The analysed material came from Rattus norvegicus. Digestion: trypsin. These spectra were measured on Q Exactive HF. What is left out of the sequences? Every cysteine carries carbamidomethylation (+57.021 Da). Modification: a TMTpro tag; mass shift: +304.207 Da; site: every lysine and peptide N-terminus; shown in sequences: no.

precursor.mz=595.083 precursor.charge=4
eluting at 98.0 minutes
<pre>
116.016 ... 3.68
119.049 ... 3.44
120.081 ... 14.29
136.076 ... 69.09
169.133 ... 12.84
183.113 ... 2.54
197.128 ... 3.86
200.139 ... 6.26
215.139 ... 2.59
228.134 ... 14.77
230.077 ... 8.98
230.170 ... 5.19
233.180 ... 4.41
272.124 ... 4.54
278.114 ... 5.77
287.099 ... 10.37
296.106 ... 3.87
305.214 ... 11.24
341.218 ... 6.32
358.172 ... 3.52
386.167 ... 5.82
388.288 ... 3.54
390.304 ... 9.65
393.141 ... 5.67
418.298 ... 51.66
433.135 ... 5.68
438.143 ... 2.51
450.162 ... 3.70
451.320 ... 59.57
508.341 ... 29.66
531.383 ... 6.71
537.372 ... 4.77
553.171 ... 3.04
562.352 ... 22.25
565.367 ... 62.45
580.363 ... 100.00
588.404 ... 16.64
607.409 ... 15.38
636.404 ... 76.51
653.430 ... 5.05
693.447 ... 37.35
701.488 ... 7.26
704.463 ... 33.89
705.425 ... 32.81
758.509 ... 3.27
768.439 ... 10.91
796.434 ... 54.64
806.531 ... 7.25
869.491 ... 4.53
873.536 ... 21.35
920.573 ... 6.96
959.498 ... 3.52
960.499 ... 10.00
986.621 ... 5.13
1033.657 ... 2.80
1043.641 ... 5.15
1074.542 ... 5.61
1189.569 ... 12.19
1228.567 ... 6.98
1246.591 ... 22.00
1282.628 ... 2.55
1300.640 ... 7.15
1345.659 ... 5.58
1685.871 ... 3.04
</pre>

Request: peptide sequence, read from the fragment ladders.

The precursor ion at m/z 595.083 carries charge 4+, so its neutral mass is 2376.303 Da.

The y ions, taken from the C-terminus, build up from water plus a proton (19.018):
y1 451.320: +432.302 = K(+304.21)
y2 580.363: +129.043 = E
y3 693.447: +113.084 = L/I
y4 806.531: +113.084 = L/I
y5 920.573: +114.042 = N
y6 1033.657: +113.084 = L/I
Final y -> MH+: 1343.65 = a gap that this step does not resolve

Reading the b ions from the N-terminus, with a proton (1.007) as the start:
b1 418.298: +417.291 = L/I with the terminal +304.21
b2 565.367: +147.069 = F
b3 636.404: +71.037 = A
b4 796.434: +160.030 = C(+57.02)
b5 959.498: +163.064 = Y

Joining the ladders at b 959.498 and y 1033.657: 385.16 = a gap that this step does not resolve

Combined: LFACY<385.16>LNLLEK. These steps give only the mass of each gap. I and L are not distinguished.

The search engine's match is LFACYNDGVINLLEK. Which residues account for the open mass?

The gap of 385.16 is NDGV, calculated 385.160.
Its calculated mass is 2376.301 Da, and the precursor gives 2376.303.

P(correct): 99%
Marked peaks:
* 451.320 = y(1)
* 580.363 = y(2)
* 693.447 = y(3)
* 806.531 = y(4)
* 920.573 = y(5)
* 1033.657 = y(6)
* 418.298 = b(1)
* 565.367 = b(2)
* 636.404 = b(3)
* 796.434 = b(4)
* 959.498 = b(5)
* 562.352 = y(2)-H2O
* 1228.567 = b(8)-NH3
* 390.304 = a(1)
* 537.372 = a(2)
* 768.439 = a(4)
* 200.139 = int. IN-CO
* 228.134 = int. IN
* 230.077 = int. ND
* 272.124 = int. DGV
* 278.114 = int. YN
* 287.099 = int. NDG
* 341.218 = int. INL
* 386.167 = int. NDGV
* 393.141 = int. YND
* 438.143 = int. CYN
* 450.162 = int. YNDG
* 553.171 = int. CYND
* 120.081 = imm F
* 136.076 = imm Y
* 305.214 = tag ion